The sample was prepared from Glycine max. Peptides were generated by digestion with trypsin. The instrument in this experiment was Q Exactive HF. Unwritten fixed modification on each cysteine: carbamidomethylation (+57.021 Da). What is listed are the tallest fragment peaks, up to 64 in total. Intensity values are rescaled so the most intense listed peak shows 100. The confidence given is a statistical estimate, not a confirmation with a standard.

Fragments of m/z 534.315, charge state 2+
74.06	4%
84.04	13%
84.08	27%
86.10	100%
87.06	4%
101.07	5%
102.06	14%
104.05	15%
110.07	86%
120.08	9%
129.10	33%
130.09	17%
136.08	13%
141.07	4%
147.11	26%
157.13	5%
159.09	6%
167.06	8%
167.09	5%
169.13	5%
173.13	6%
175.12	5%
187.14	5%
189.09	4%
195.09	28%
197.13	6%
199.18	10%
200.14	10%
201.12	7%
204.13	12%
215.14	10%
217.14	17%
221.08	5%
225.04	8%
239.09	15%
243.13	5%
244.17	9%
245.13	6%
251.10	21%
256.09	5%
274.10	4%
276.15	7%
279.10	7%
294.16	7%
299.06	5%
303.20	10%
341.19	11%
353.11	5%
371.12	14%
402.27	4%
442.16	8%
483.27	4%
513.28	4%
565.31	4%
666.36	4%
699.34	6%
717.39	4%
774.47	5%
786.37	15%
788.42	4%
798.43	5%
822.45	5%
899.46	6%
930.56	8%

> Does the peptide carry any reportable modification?
No, there is none to report.

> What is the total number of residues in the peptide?
The peptide has 11 residues.

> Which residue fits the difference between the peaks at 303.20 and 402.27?
The two peaks differ by 99.07; this matches valine (V), residue mass 99.07.

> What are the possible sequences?
HGVSIATVGVK (prob. 99%)

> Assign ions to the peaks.
y1 (147.11), y3 (303.20), y4 (402.27), y8 (774.47), y10 (930.56), b2 (195.09), b3 (294.16), b6 (565.31), b7 (666.36), b9 (822.45), y1-H2O (129.10), y1-NH3 (130.09), b3-H2O (276.15), a2 (167.09), int. SI-CO (173.13), int. SI (201.12), imm(T) (74.06), imm(K-NH3) (84.08), imm(L/I) (86.10), imm(H) (110.07)

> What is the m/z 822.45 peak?
m/z 822.45 represents b9, namely the first 9 residues (HGVSIATVG), charge 1+.

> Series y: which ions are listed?
y1, y3, y4, y8 and y10.

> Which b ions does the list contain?
b2, b3, b6, b7 and b9.